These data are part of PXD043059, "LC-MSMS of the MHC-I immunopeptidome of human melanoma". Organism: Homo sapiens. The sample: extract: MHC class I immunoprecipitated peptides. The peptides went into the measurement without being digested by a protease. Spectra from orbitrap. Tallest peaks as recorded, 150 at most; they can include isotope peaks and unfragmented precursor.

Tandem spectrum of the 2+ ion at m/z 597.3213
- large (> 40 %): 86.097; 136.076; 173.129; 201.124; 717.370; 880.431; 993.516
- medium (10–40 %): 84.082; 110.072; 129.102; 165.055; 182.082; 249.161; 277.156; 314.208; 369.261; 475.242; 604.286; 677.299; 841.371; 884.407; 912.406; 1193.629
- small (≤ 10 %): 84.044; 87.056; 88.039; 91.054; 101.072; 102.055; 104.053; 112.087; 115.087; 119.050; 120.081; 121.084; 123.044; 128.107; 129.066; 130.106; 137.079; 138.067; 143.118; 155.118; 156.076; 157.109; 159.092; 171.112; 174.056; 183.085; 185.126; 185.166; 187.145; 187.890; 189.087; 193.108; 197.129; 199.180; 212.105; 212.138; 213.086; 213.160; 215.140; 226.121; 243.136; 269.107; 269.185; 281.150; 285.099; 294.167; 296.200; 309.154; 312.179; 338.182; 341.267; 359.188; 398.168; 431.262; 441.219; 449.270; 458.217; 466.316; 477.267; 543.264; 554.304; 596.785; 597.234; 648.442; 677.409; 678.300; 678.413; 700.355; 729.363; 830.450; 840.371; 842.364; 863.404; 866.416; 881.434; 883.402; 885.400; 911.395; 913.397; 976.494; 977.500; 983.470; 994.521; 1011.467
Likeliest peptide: TVLYIEHRY
Match probability: 99%
Alternative assignments: none
Modifications: none
Chemical formula: C56H84N14O15
Matched intensity: 72%
Backbone bonds with an ion: 7 of 8
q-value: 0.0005
Protein: Zinc finger protein 574 (ZNF574, Q6ZN55)
Protein positions: 8-16
Organism: Homo sapiens
Measured neutral mass: 1192.628 Da
Residues the ladder does not order: T1-V2
Matched peaks: 182.082 y1, 338.182 y2, 475.242 y3, 604.286 y4, 717.370 y5, 359.188 y5 2+, 880.431 y6, 993.516 y7, 201.124 b2, 314.208 b3, 477.267 b4, 458.217 y3-NH3, 863.404 y6-NH3, 976.494 y7-NH3, 296.200 b3-H2O, 173.129 a2, 1193.629 parent, 185.166 internal VL-CO, 213.160 internal VL, 215.140 internal IE-CO, 243.136 internal IE, 249.161 internal LY-CO, 277.156 internal LY, 294.167 internal HR, 84.044 immonium E-H2O, 86.097 immonium L/I, 102.055 immonium E, 110.072 immonium H, 112.087 immonium R-NH3, 136.076 immonium Y, 137.079 immonium Y isotope, 183.085 y1 isotope, 881.434 y6 isotope, 977.500 y7-NH3 isotope, 994.521 y7 isotope